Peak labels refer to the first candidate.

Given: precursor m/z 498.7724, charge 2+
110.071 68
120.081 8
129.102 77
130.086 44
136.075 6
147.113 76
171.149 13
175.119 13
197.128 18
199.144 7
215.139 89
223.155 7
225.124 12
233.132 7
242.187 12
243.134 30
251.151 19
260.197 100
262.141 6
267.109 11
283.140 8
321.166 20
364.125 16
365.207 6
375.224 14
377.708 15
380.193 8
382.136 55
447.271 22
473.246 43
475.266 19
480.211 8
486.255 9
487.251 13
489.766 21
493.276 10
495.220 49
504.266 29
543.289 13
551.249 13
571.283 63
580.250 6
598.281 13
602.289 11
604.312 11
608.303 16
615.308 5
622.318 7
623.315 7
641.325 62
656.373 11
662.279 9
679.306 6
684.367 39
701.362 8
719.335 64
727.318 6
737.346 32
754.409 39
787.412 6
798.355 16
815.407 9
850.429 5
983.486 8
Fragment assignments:
y1: 147.113
y2: 260.197
y3: 375.224
y4: 504.266
y5: 641.325
y5++: 321.166
y6: 754.409
y6++: 377.708
b2: 243.134
b4: 493.276
b5: 622.318
b6: 737.346
b7: 850.429
y1-H2O: 129.102
y1-NH3: 130.086
y2-H2O: 242.187
y4-H2O: 486.255
y5-H2O: 623.315
b2-H2O: 225.124
b4-H2O: 475.266
b5-H2O: 604.312
b6-H2O: 719.335
a2: 215.139
parent-H2O++: 489.766
int(LH-CO): 223.155
int(LH): 251.151
int(HE): 267.109
int(HED-H2O): 364.125
int(LHE): 380.193
int(HED): 382.136
int(LHED): 495.220
Imm-H: 110.071
ID: ELLHEDLK (confidence 99%)
Modified residues: none
Molecular formula: C44H73N11O15
Calculated monoisotopic mass: 995.5288 Da
Error: +1.5 ppm
Share of listed intensity explained: 70%
Backbone bonds with an ion: 6 of 7
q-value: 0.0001
Protein: Small ribosomal subunit protein uS3 (rpsC, A0A857DEF4)
Likely interfering peptide: VRDAEIMQAAM[Oxidation]DK (3+), giving y2 262.141, y4 480.211, y5 551.249, b5 571.283, y6 679.306, b6 684.367, b7 815.407

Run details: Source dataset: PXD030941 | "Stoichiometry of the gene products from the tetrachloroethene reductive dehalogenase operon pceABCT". Material from Dehalobacter restrictus was analysed. Proteins were cut into peptides with trypsin. The instrument was Orbitrap Exploris 480, and the fragmentation method was HCD.